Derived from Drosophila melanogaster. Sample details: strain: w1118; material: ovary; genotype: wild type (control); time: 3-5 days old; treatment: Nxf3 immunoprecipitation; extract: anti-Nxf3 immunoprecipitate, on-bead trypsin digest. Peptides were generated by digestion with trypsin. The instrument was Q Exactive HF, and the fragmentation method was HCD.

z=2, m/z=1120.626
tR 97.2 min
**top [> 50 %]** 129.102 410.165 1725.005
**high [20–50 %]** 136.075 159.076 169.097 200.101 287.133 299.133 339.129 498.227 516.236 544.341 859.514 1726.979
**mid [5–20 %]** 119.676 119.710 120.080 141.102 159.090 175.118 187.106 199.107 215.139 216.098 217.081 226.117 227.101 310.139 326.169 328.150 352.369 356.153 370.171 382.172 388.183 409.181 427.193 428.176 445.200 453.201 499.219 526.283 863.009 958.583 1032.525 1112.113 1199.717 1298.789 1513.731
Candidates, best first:
1) QSASAAPETVVQLVTTLGNLLK, 0.90
Mods: none; Share of listed intensity explained: 46%; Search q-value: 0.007; Organism: Drosophila melanogaster; Order not fixed by the main ion series: Q1-S2, S4-A5, P7-V10, Q12-L13, T15-L17, G18-K22
Peak identities: 129.102 y1-H2O; 216.098 b2; 287.133 b3; 310.139 int PET-H2O; 328.150 int PET; 356.153 b4-H2O; 427.193 b5-H2O; 428.176 b5-NH3; 445.200 b5; 498.227 b6-H2O; 516.236 b6; 526.283 int PETVV; 544.341 y5; 859.514 y8; 863.009 y16^2+; 958.583 y9; 1112.113 prec-NH3^2+; 1199.717 y11; 1298.789 y12; 1725.005 y16